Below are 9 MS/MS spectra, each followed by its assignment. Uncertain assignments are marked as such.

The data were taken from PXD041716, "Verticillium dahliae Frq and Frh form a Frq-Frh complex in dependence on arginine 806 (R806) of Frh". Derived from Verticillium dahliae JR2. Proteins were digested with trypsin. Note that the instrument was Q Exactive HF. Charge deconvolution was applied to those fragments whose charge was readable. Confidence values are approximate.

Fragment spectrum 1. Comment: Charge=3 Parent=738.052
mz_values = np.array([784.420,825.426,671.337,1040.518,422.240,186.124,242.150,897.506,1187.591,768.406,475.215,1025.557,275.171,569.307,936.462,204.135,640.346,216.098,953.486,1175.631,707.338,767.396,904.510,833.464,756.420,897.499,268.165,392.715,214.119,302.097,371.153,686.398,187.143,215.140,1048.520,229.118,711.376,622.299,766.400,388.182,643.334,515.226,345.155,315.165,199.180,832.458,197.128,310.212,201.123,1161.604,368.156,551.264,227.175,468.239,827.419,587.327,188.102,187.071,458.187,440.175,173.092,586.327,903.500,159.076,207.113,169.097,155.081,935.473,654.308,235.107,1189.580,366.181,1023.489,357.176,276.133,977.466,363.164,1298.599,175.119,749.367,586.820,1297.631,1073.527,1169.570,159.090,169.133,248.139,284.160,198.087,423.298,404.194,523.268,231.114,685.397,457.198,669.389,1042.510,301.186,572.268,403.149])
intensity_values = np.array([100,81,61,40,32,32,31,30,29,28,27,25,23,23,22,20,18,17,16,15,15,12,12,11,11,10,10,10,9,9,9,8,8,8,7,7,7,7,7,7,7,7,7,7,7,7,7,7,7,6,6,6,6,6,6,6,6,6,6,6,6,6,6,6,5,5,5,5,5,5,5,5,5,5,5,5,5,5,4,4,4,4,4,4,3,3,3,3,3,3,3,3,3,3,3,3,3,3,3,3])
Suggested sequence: [+57.0215]-DSKSPVILQFSQGGAAFFAGK
Reliability: about even, 60%
Competing matches: DSK[+57.0215]SPVILQFSQGGAAFFAGK [less likely, 10%]; something unlisted [less likely, 30%]
Explained peaks, taking the likeliest candidate: y2+ at 204.14; y3+ at 275.17; y4+ at 422.24; y5+ at 569.31; y6+ at 640.35; y8+ at 768.41; y9+ at 825.43; y10+ at 953.49; y11+ at 1040.52; y12+ at 1187.59; b3+ at 388.18; b4+ at 475.22; b5+ at 572.27; b6+ at 671.34; b7+ at 784.42; b7++ at 392.72; b8+ at 897.51; b9+ at 1025.56; b10++ at 586.82; y2-H2O+ at 186.12; y10-NH3+ at 936.46; y11-NH3+ at 1023.49; y12-H2O+ at 1169.57; y13-H2O+ at 1297.63; b3-NH3+ at 371.15; b4-NH3+ at 458.19; b6-NH3+ at 654.31; b7-NH3+ at 767.40; internal PV-CO at 169.13; internal SQ-CO at 188.10; internal PV at 197.13; internal SQ-H2O at 198.09; internal IL-CO at 199.18; internal FS-CO at 207.11; internal SQ at 216.10; internal IL at 227.18; internal FS at 235.11; internal LQ at 242.15; internal QF-CO at 248.14; internal QF at 276.13; internal SPV at 284.16; internal PVI at 310.21; internal QFS-H2O at 345.16; internal QFS at 363.16; internal AFF at 366.18; internal PVIL at 423.30; b10++ iso1 at 587.33

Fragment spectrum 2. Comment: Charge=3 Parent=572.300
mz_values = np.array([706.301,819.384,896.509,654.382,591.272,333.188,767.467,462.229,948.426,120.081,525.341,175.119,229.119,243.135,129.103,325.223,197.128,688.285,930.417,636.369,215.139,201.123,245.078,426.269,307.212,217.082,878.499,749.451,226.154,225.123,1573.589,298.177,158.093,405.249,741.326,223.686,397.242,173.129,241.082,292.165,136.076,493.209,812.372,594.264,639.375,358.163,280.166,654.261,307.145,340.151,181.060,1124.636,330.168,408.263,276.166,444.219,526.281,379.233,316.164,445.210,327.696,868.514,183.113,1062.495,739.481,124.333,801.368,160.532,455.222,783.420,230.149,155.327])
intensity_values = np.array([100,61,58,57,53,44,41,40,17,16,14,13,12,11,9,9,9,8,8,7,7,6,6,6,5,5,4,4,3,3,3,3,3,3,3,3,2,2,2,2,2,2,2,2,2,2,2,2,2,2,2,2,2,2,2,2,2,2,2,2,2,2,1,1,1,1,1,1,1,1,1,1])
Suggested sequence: KPVTVELELDEEGTR
Reliability: almost certain, 99%
Modifications: none
Bond coverage: 13 of 14
Explained peaks: y1+ at 175.12; y2+ at 276.17; y3+ at 333.19; y4+ at 462.23; y5+ at 591.27; y6+ at 706.30; y7+ at 819.38; y8+ at 948.43; b2+ at 226.15; b3+ at 325.22; b4+ at 426.27; b5+ at 525.34; b6+ at 654.38; b6++ at 327.70; b7+ at 767.47; b8+ at 896.51; y1-NH3+ at 158.09; y3-NH3+ at 316.16; y4-H2O+ at 444.22; y6-H2O+ at 688.29; y7-H2O+ at 801.37; y8-H2O+ at 930.42; b3-H2O+ at 307.21; b4-H2O+ at 408.26; b6-H2O+ at 636.37; b7-H2O+ at 749.45; b8-H2O+ at 878.50; a8+ at 868.51; internal VT-CO at 173.13; internal VT-H2O at 183.11; internal PV at 197.13; internal VT at 201.12; internal EL-CO at 215.14; internal DE-CO at 217.08; internal EL-H2O at 225.12; internal VE at 229.12; internal EL at 243.14; internal DE at 245.08; internal PVT-H2O at 280.17; internal PVT at 298.18; internal TVE at 330.17; internal ELD-H2O at 340.15; internal ELD at 358.16; internal PVTV at 397.24; internal PVTVEL at 639.38

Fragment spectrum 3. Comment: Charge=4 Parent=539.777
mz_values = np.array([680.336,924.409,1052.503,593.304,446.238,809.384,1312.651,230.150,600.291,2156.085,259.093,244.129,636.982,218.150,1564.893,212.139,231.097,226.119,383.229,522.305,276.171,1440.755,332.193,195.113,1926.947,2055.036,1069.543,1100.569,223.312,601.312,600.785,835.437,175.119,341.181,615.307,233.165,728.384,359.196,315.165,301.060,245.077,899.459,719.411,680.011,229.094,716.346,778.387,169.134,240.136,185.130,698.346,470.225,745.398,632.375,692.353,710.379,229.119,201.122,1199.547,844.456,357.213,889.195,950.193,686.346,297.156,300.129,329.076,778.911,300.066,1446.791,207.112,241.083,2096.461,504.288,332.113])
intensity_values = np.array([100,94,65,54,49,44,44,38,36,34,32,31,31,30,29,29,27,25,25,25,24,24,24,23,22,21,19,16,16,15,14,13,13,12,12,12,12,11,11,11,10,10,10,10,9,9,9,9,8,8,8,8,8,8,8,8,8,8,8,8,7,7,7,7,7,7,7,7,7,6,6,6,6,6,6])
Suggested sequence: TKQ[+0.9840]TLDRHLHASSSSMSLR
Reliability: highly likely, 90%
Modifications: deamidation on Q3
Bond coverage: 7 of 18
Organism: Verticillium dahliae
Explained peaks: y1+ at 175.12; y5+ at 593.30; y5++ at 297.16; y6+ at 680.34; y12+ at 1312.65; y16++ at 899.46; y17+ at 1926.95; y18+ at 2055.04; b2+ at 230.15; b3+ at 359.20; b7+ at 844.46; b2-H2O+ at 212.14; b3-H2O+ at 341.18; prec+ at 2156.09

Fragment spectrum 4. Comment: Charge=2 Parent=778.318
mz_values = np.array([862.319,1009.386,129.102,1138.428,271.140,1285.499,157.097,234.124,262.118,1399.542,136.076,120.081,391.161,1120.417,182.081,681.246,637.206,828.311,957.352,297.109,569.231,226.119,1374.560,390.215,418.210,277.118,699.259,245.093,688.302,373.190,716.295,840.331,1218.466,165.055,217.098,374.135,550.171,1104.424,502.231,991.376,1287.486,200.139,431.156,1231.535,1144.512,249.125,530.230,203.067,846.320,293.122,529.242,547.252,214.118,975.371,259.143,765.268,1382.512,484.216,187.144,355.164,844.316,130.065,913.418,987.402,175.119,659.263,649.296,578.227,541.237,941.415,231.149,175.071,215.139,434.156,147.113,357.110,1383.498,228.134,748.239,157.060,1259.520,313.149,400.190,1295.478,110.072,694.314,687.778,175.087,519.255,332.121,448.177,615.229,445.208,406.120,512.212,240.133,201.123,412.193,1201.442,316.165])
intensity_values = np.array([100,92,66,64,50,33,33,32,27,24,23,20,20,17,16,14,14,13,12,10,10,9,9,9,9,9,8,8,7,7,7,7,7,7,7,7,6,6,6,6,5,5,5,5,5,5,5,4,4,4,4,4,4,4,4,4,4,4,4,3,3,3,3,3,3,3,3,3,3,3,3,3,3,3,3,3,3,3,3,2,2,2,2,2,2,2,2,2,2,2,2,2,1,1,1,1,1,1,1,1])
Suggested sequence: none found

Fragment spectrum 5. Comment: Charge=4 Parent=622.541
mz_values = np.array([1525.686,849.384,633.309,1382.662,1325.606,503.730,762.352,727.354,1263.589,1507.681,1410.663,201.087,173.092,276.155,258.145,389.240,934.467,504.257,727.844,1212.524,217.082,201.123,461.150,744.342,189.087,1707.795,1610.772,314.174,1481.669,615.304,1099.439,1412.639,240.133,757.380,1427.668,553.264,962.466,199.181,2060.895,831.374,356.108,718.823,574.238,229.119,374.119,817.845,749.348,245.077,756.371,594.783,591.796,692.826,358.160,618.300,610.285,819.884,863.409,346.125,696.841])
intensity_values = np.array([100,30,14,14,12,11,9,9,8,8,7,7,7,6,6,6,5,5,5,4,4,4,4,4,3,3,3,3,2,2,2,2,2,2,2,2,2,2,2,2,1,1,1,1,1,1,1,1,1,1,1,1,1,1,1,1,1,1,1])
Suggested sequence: AEILAQNLDVTGFDISEEDIEK with a calcium ion in place of two protons (+37.947 Da); the site is not settled
Reliability: highly likely, 90%
Organism: Verticillium dahliae
Explained peaks: y2+ at 276.16; y3+ at 389.24; y5+ at 633.31; y6+ at 762.35; y7+ at 849.38; y8+ at 962.47; y14++ at 817.85; y18+ at 2060.90; b2+ at 201.09; b3+ at 314.17; b12+ at 1263.59; b13+ at 1410.66; b14+ at 1525.69; y2-H2O+ at 258.15; y5-H2O+ at 615.30; y6-H2O+ at 744.34; y7-H2O+ at 831.37; b14-H2O+ at 1507.68; b16-H2O+ at 1707.80; a2+ at 173.09; a13+ at 1382.66; internal SE-CO at 189.09; internal VT at 201.12; internal SE at 217.08; internal DI at 229.12; internal ED at 245.08; internal SEE at 346.13; internal EED-H2O at 356.11; internal EDI at 358.16; internal EED at 374.12; internal SEED at 461.15

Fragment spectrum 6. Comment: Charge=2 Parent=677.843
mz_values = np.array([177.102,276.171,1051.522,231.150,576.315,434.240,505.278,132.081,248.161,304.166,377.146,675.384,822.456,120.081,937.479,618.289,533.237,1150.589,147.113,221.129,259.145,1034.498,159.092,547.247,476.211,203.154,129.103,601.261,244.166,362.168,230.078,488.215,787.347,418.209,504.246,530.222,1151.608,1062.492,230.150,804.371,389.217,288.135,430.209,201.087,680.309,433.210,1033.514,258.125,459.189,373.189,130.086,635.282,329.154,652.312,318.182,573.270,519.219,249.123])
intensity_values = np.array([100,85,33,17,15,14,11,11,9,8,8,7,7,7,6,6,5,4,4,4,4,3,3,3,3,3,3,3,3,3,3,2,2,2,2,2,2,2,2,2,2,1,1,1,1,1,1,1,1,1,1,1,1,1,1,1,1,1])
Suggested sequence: [+57.0215]-FVNDFVAAWTK
Reliability: highly likely, 85%
Competing matches: something unlisted [less likely, 15%]
Modifications: carbamidomethylation on the N-terminus
Bond coverage: 10 of 10
Organism: Verticillium dahliae
Explained peaks: y1+ at 147.11; y2+ at 248.16; y3+ at 434.24; y4+ at 505.28; y5+ at 576.32; y6+ at 675.38; y7+ at 822.46; y8+ at 937.48; y9+ at 1051.52; y10+ at 1150.59; b2+ at 304.17; b3+ at 418.21; b4+ at 533.24; b5+ at 680.31; y1-H2O+ at 129.10; y1-NH3+ at 130.09; y2-H2O+ at 230.15; y9-H2O+ at 1033.51; y9-NH3+ at 1034.50; a1+ at 177.10; a2+ at 276.17; a5+ at 652.31; internal ND at 230.08; internal AW at 258.13; internal WT at 288.14; internal FVA at 318.18; internal NDF at 377.15; internal FVAA at 389.22; internal AAWT at 430.21; internal DFVA at 433.21; internal VNDF at 476.21; immonium F at 120.08; immonium W at 159.09

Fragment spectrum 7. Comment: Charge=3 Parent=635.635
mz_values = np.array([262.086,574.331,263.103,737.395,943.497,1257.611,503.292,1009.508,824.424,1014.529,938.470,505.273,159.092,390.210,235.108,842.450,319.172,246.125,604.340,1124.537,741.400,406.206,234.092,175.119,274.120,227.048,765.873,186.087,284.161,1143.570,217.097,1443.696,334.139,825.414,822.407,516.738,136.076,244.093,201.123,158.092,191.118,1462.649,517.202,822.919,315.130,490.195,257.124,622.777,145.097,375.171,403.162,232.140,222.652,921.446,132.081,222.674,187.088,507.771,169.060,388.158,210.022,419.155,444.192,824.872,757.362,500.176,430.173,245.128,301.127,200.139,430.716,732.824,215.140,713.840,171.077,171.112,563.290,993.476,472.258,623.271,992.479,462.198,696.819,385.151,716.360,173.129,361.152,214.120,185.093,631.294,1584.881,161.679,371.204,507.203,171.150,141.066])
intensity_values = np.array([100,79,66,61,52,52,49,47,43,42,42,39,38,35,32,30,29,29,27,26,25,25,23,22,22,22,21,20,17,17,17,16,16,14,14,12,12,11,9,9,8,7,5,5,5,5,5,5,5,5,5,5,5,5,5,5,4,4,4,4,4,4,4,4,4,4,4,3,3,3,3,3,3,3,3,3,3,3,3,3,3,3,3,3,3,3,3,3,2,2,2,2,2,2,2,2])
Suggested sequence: TC[+57.0215]ISWNEATTHVVSGSR
Reliability: almost certain, 99%
Modifications: carbamidomethylation on C2
Bond coverage: 14 of 16
Explained peaks: y1+ at 175.12; y3+ at 319.17; y4+ at 406.21; y5+ at 505.27; y6+ at 604.34; y7+ at 741.40; y7++ at 371.20; y8+ at 842.45; y9+ at 943.50; y9++ at 472.26; y10+ at 1014.53; y10++ at 507.77; y11+ at 1143.57; y12+ at 1257.61; y13+ at 1443.70; y14++ at 765.87; y15++ at 822.41; b2+ at 262.09; b3+ at 375.17; b4+ at 462.20; y1-NH3+ at 158.09; y2-NH3+ at 245.13; y8-H2O+ at 824.42; y8-NH3+ at 825.41; y11-H2O++ at 563.29; y13-NH3++ at 713.84; y14-NH3++ at 757.36; b4-H2O+ at 444.19; a2+ at 234.09; internal IS-CO at 173.13; internal IS at 201.12; internal NE at 244.09; internal C[+57.0215]I-CO at 246.13; internal C[+57.0215]I at 274.12; internal WN at 301.13; internal NEA at 315.13; internal C[+57.0215]IS at 361.15; internal WNE at 430.17; internal SWNE at 517.20; immonium W at 159.09

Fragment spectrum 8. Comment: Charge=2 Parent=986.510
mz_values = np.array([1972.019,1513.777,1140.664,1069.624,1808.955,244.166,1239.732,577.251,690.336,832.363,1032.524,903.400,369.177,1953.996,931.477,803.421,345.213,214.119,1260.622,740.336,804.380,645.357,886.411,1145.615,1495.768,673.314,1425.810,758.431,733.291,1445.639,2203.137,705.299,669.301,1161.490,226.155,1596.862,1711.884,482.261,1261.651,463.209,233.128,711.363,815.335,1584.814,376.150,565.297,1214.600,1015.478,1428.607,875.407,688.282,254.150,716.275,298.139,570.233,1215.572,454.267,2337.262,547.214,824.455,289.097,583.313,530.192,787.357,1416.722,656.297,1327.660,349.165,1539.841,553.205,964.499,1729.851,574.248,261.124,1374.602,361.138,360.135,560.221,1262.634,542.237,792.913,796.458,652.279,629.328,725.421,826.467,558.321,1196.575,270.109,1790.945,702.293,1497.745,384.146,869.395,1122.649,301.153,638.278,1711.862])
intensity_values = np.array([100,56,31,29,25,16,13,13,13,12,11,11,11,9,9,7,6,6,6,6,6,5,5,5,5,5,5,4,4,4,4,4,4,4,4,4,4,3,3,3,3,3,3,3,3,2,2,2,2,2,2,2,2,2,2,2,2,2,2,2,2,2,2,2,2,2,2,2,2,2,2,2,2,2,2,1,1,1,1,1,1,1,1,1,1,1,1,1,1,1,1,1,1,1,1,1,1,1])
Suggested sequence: YPN[+0.9840]GNWVAPTIISNVTPK
Reliability: almost certain, 99%
Modifications: deamidation on N3
Bond coverage: 12 of 17
Explained peaks: y2+ at 244.17; y3+ at 345.21; y5+ at 558.32; y6+ at 645.36; y10+ at 1069.62; y11+ at 1140.66; y12+ at 1239.73; y13+ at 1425.81; y14+ at 1539.84; y15+ at 1596.86; y17+ at 1808.96; b2+ at 261.12; b3+ at 376.15; b5+ at 547.21; b6+ at 733.29; b7+ at 832.36; b8+ at 903.40; b12+ at 1327.66; y2-H2O+ at 226.16; y11-H2O+ at 1122.65; y17-H2O+ at 1790.95; b5-NH3+ at 530.19; b6-NH3+ at 716.28; b7-NH3+ at 815.34; b11-H2O+ at 1196.58; a2+ at 233.13; a6+ at 705.30; a8+ at 875.41; prec+ at 1972.02; internal PN[+0.9840]G at 270.11; internal SNV at 301.15; internal PN[+0.9840]GNW at 570.23; internal PN[+0.9840]GNWV at 669.30

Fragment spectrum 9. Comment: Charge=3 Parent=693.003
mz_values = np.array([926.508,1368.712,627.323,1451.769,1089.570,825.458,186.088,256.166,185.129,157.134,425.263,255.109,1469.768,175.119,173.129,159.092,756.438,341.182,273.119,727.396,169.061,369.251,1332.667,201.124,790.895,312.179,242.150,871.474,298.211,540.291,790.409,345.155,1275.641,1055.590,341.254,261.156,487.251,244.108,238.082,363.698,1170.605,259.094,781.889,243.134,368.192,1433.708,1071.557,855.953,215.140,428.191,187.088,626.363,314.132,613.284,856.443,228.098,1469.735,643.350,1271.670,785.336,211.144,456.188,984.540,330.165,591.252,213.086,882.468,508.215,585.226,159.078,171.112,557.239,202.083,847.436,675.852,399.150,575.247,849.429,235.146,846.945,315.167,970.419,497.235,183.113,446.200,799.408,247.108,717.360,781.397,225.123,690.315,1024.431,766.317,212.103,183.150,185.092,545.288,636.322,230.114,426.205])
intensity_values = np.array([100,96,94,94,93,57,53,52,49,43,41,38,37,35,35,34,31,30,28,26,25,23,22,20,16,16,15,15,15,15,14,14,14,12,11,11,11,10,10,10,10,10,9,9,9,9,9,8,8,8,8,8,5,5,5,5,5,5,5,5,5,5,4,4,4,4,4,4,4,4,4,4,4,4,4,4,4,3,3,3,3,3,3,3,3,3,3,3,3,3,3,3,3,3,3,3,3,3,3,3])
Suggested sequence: ANSLEETGWYTVVSDIHR
Reliability: almost certain, 99%
Modifications: none
Bond coverage: 15 of 17
Explained peaks: y1+ at 175.12; y2+ at 312.18; y3+ at 425.26; y4+ at 540.29; y5+ at 627.32; y6++ at 363.70; y7+ at 825.46; y8+ at 926.51; y9+ at 1089.57; y9++ at 545.29; y10+ at 1275.64; y11+ at 1332.67; y12+ at 1433.71; y12++ at 717.36; y13++ at 781.89; b2+ at 186.09; b3+ at 273.12; y9-H2O+ at 1071.56; b2-NH3+ at 169.06; b3-H2O+ at 255.11; b4-H2O+ at 368.19; b5-H2O+ at 497.24; b8-NH3+ at 785.34; b9-H2O+ at 970.42; internal TG at 159.08; internal SL-CO at 173.13; internal SL-H2O at 183.11; internal SL at 201.12; internal NS at 202.08; internal LE-CO at 215.14; internal LE-H2O at 225.12; internal LE at 243.13; internal GW at 244.11; internal EE at 259.09; internal NSL at 315.17; internal SLE at 330.17; internal TGW at 345.16; immonium W at 159.09